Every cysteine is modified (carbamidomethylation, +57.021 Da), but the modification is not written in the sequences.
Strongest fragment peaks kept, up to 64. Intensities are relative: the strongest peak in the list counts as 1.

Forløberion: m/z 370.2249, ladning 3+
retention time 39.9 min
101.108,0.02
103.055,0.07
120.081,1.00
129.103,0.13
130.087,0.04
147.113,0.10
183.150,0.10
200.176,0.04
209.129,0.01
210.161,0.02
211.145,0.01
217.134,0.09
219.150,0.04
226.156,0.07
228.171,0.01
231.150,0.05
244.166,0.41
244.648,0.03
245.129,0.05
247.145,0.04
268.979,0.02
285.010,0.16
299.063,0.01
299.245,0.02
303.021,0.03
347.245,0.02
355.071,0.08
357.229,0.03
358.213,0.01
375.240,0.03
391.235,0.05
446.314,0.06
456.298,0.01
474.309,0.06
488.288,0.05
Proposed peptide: KVFVFPFPK (firm)
Mods: none; Calculated monoisotopic mass: 1107.6481 Da; Error: +4.3 ppm; Share of listed intensity explained: 82%; Cleavages seen: 7 of 8; Protein: Fetuin B (FETUB, F6RRV1); Position in protein: 341-349; Organism: Equus caballus; Order taken from the database: K1-V2
Annotated peaks: 147.113 [y1]; 244.166 [y2]; 391.235 [y3]; 488.288 [y4]; 244.648 [y4++]; 228.171 [b2]; 375.240 [b3]; 474.309 [b4]; 129.103 [y1-H2O]; 130.087 [y1-NH3]; 226.156 [y2-H2O]; 210.161 [b2-H2O]; 211.145 [b2-NH3]; 357.229 [b3-H2O]; 358.213 [b3-NH3]; 456.298 [b4-H2O]; 101.108 [a1]; 200.176 [a2]; 347.245 [a3]; 446.314 [a4]; 217.134 [FP-CO internal]; 219.150 [VF-CO internal]; 245.129 [FP internal]; 247.145 [VF internal]; 120.081 [imm F]

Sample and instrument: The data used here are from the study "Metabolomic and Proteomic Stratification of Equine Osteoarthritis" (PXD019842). Organism of origin: Equus caballus. Sample details: material: synovial fluid; extract: native (no depletion). The protein sample was treated with trypsin for digestion. Spectrometer: Q Exactive.